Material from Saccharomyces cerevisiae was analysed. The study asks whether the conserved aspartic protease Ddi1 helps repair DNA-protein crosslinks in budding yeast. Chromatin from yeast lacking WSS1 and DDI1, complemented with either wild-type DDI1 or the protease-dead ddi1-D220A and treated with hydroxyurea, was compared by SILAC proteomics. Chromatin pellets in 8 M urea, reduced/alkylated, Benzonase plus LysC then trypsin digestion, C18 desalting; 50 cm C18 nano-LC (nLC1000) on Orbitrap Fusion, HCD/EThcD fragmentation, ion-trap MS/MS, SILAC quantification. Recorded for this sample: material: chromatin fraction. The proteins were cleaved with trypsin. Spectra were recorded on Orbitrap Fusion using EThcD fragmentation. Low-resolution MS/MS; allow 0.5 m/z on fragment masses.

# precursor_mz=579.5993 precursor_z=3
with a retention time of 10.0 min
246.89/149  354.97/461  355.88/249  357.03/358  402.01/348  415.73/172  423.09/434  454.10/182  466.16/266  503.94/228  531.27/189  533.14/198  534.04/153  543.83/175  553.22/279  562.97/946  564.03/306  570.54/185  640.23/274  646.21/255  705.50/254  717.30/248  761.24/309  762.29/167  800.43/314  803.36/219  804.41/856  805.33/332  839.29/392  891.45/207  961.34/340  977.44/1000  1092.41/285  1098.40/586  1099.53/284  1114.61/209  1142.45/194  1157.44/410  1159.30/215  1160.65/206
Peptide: DVPHSSHISDDERDK 99%
Elemental formula: C70H109N23O29
Bond coverage: 11 of 14
Observed mass: 1735.776 Da
Order not shown by the fragments: V2-P3, I8-S9, R13-D14
What each peak is:
402.01 → z3
466.16 → c4
531.27 → z4
553.22 → c5
640.23 → c6
646.21 → z5
705.50 → z12^2
761.24 → z6
803.36 → z14^2
804.41 → c14^2
961.34 → z8
977.44 → c9
1092.41 → c10
1098.40 → z9